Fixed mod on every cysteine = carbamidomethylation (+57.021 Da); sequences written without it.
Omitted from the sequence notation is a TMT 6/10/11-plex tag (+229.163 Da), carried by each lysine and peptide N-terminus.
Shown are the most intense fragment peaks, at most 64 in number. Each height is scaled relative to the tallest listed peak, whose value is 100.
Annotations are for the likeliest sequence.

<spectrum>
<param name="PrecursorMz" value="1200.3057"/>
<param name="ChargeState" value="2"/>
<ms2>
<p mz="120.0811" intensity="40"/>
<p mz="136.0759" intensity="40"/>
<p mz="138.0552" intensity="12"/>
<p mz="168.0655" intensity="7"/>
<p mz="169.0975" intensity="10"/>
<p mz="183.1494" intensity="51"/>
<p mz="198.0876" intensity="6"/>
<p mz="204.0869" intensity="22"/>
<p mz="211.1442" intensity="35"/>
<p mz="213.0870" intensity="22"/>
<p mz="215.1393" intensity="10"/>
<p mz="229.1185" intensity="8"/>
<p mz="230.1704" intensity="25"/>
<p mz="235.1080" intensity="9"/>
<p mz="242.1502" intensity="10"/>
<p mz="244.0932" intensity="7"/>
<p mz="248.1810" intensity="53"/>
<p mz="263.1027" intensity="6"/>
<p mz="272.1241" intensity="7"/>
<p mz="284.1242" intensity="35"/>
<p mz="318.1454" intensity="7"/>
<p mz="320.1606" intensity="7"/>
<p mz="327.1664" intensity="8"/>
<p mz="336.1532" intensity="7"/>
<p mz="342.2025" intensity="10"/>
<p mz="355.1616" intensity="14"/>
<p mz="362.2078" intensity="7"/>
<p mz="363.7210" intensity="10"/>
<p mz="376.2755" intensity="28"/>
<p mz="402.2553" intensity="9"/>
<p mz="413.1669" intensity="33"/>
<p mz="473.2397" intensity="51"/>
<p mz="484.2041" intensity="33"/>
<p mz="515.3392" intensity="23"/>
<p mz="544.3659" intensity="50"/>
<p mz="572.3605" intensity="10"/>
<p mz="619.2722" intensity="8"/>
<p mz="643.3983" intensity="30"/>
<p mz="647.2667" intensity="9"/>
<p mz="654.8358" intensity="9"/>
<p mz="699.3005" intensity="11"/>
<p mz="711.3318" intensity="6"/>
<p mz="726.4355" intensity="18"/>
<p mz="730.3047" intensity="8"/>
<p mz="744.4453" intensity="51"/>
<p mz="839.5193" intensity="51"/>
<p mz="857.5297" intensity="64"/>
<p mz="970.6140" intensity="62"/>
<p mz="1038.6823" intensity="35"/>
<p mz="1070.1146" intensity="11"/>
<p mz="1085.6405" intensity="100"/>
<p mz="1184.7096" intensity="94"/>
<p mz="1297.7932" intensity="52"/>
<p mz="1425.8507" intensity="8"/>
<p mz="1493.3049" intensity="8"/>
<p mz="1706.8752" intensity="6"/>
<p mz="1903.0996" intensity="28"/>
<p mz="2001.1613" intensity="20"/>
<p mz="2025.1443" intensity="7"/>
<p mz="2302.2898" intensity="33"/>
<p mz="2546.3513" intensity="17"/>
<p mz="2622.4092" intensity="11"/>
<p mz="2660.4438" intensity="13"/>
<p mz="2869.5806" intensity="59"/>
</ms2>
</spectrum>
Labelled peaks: none
Peptide call: not identified

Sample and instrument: The proteins had been digested by trypsin. Spectra from Q Exactive. Fragment peaks have been charge-reduced to 1+ wherever their charge could be determined.